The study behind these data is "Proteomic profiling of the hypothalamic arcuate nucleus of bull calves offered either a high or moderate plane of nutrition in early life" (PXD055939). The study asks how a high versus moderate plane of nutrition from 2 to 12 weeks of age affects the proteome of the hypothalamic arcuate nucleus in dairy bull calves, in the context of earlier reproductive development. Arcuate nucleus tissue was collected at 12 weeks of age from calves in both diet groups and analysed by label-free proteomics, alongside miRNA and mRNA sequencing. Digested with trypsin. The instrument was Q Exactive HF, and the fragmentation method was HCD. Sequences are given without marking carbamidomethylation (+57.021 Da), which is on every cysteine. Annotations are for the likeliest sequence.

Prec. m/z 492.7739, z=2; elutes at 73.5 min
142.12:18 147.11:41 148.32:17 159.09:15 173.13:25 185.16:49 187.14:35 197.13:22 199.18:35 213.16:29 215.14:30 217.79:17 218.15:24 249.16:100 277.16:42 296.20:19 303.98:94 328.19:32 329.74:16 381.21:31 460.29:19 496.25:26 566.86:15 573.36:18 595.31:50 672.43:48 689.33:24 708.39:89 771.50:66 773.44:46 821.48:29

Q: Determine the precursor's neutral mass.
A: Neutral mass = 2 × (m/z − 1.00728) = 983.533 Da.

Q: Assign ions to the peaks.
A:
147.11: y(1)+
381.21: y(3)+
496.25: y(4)+
595.31: y(5)+
708.39: y(6)+
821.48: y(7)+
277.16: b(2)+
249.16: a(2)+
328.19: int. IVD

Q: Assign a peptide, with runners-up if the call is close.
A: YLIVDFSK, 0.99

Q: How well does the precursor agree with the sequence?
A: +0.5 ppm, based on a calculated m/z of 492.7737.

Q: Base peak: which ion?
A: That's a(2)+ at m/z 249.16, in other words the first 2 residues (YL), charge 1+, minus CO.

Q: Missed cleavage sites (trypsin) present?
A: Missed sites: 0.